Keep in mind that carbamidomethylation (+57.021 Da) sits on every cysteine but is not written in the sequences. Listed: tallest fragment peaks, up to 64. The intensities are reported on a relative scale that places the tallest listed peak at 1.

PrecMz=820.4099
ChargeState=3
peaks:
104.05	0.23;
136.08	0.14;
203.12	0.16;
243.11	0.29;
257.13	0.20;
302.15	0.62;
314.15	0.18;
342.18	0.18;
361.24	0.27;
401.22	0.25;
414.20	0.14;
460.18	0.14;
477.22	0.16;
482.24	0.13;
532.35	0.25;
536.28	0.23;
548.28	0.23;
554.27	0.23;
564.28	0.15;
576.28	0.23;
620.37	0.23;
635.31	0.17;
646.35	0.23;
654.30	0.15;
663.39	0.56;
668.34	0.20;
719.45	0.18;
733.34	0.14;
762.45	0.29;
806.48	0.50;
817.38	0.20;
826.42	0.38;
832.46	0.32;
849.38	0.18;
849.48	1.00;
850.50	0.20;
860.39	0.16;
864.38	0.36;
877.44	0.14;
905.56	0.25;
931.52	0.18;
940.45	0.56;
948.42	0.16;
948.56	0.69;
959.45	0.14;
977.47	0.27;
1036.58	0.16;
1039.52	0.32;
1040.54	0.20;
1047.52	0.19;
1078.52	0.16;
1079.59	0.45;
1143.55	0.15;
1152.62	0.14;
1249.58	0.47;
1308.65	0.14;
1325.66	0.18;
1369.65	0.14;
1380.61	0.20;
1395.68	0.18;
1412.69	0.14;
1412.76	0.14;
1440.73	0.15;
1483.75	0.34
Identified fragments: 668.34: y5; 826.42: y7; 940.45: y8; 1039.52: y9; 1152.62: y10; 864.38: b7; 977.47: b8; 1078.52: b9; 959.45: b8-H2O; 104.05: Imm-M; 136.08: Imm-Y
Best match: FPEDFLDLTTQIVNGTMNLYK
Confidence: high
Theoretical neutral mass: 2458.2090 Da | Precursor error: -0.5 ppm | Intensity explained: 18% | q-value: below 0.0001 | Precursor neutral mass: 2458.208 Da | Stretches of unproven order: F1-D7, T10-Q11, G15-T16, M17-K21

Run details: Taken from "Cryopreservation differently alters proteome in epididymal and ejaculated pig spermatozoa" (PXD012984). The sample originates from Sus scrofa domesticus. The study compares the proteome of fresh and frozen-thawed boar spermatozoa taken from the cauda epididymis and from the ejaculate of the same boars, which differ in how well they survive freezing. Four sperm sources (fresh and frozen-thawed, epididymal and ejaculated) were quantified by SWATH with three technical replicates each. The digest was prepared with trypsin. Mass spectrometer used: TripleTOF 5600.